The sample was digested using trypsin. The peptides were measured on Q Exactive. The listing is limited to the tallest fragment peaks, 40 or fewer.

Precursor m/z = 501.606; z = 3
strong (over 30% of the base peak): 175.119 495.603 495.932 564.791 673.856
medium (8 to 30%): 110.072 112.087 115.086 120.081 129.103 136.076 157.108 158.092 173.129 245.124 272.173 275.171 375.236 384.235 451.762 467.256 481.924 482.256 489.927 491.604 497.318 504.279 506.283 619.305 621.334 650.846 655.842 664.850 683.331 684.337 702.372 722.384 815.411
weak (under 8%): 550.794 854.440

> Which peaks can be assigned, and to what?
| m/z | ion |
|---|---|
| 175.119 | y1+ |
| 375.236 | y3+ |
| 504.279 | y4+ |
| 619.305 | y5+ |
| 673.856 | y13++ |
| 384.235 | b4+ |
| 497.318 | b5+ |
| 564.791 | b11++ |
| 621.334 | b12++ |
| 664.850 | b13++ |
| 157.108 | y1-H2O+ |
| 158.092 | y1-NH3+ |
| 245.124 | y2-NH3+ |
| 655.842 | b13-H2O++ |
| 495.603 | parent-H2O+++ |
| 495.932 | parent-NH3+++ |
| 112.087 | Imm-R-NH3 |

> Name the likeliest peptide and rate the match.
RGGLLSSGRDELSR (confidence 99%)

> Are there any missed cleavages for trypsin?
Cleavage did not occur after R1 and R9; the total is 2.

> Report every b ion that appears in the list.
b4, b5, b11, b12 and b13.

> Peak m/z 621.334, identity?
The peak at m/z 621.334 comes from b12++, that is, the first 12 residues (RGGLLSSGRDEL), charge 2+.